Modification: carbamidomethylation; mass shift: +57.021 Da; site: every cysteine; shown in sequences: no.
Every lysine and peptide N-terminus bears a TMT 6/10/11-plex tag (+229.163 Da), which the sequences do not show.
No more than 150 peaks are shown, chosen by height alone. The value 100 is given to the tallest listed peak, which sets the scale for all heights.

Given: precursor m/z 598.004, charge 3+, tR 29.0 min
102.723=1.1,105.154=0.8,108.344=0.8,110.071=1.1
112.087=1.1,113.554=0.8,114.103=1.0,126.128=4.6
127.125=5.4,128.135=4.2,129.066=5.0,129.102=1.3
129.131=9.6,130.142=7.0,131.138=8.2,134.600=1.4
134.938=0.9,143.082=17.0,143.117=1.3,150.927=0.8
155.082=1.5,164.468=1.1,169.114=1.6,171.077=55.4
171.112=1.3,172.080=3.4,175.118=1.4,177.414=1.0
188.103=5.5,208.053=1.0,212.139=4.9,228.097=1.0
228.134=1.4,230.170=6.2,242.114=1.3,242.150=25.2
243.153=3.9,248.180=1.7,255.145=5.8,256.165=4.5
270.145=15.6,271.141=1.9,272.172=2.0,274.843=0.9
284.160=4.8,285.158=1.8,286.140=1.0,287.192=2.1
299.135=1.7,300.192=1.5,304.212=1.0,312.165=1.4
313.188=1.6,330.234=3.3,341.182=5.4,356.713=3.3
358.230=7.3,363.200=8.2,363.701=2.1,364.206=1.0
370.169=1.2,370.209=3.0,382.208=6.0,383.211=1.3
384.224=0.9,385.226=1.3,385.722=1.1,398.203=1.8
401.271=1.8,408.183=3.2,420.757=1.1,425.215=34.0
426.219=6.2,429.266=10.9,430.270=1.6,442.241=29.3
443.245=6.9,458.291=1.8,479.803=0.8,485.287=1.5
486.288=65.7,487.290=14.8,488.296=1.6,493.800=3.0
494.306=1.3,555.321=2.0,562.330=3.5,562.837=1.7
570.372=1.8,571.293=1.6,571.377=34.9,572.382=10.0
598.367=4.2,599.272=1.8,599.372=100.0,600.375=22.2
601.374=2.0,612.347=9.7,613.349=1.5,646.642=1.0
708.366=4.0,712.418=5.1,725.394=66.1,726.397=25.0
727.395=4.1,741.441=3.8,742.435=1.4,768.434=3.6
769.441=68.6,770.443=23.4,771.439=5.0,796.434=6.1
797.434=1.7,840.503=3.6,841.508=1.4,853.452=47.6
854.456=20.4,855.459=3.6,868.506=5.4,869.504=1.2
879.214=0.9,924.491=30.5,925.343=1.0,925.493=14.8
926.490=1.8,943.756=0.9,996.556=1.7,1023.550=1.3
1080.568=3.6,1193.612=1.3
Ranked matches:
1. GAAGLP[Oxidation]GVAGAP[Oxidation]GLP[Oxidation]GPR (confidence 75%)
Measured neutral mass: 1790.990 Da
Identified fragments: 769.441: b7; 725.394: y7; 486.288: b4; 171.077: int P[Oxidation]G; 853.452: y9; 425.215: y4-NH3; 924.491: y10; 442.241: y4; 242.150: int AGL; 726.397: y7 iso1; 770.443: b7 iso1; 854.456: y9 iso1; 143.082: int AA; 270.145: int P[Oxidation]GV; 925.493: y10 iso1; 487.290: b4 iso1; 429.266: b3; 612.347: y6; 129.131: tag reporter; 131.138: tag reporter; 363.200: y7 2+; 358.230: b2; 130.142: tag reporter; 443.245: y4 iso1; 426.219: y4-NH3 iso1; 230.170: tag ion; 796.434: y8; 255.145: y2-NH3; 341.182: int GLP[Oxidation]G; 868.506: b8; 127.125: tag reporter; 712.418: b6; 129.066: int AG; 284.160: int GLP[Oxidation]; 126.128: tag reporter; 128.135: tag reporter; 727.395: y7 iso2; 708.366: y7-NH3; 243.153: int AGL iso1; 741.441: a7; 1080.568: y12; 855.459: y9 iso2; 172.080: int P[Oxidation]G iso1; 330.234: a2; 363.701: y7 2+ iso1; 287.192: b1; 272.172: y2; 555.321: y5; 401.271: a3; 398.203: int P[Oxidation]GVAG; 926.490: y10 iso2; 458.291: a4; 285.158: int GVAG; 797.434: y8 iso1; 299.135: int GAP[Oxidation]G; 996.556: b10; 488.296: b4 iso2; 430.270: b3 iso1; 313.188: int AAGL; 155.082: int GP; 613.349: y6 iso1; 228.134: int GVA; 312.165: y3-NH3; 175.118: y1; 143.117: int GL-CO; 242.114: int GAP[Oxidation]; 171.112: int GL; 1023.550: y11; 869.504: b8 iso1; 112.087: immonium R-NH3; 364.206: y7 2+ iso2

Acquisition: The sample analysed here came from Homo sapiens. Conditions of this sample: run type: fraction series; material: synovial tissue; mixed groups: rheumatoid arthritis pools and osteoarthritis pools; extract: high pH reversed-phase peptide fraction. For digestion, trypsin was used. Spectra were acquired by HCD fragmentation; the instrument was Q Exactive.